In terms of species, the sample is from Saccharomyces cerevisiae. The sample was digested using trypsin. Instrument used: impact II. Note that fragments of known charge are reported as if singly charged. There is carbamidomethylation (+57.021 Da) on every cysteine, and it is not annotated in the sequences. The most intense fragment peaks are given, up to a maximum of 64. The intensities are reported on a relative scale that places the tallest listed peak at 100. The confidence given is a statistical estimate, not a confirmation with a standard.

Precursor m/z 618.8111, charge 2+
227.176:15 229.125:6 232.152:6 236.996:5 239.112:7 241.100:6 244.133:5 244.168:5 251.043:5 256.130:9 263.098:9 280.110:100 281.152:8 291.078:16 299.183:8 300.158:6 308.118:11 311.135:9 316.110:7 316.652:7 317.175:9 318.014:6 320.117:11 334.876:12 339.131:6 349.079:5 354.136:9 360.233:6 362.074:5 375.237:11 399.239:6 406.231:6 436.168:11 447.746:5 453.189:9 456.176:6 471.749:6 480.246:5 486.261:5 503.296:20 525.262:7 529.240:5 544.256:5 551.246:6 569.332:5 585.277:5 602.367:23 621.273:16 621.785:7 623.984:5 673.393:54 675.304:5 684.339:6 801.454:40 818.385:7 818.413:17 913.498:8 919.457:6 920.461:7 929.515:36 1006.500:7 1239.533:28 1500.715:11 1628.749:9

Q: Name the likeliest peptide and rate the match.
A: {"CFQQAVQLSR": 0.99}

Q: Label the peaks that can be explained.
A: 280.110 -> a(2), 375.237 -> y(3), 436.168 -> b(3), 486.261 -> y(4)-NH3, 503.296 -> y(4), 602.367 -> y(5), 673.393 -> y(6), 801.454 -> y(7), 929.515 -> y(8)

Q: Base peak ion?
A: Peak at m/z 280.110, assigned a(2): the first 2 residues (CF), charge 1+, minus CO.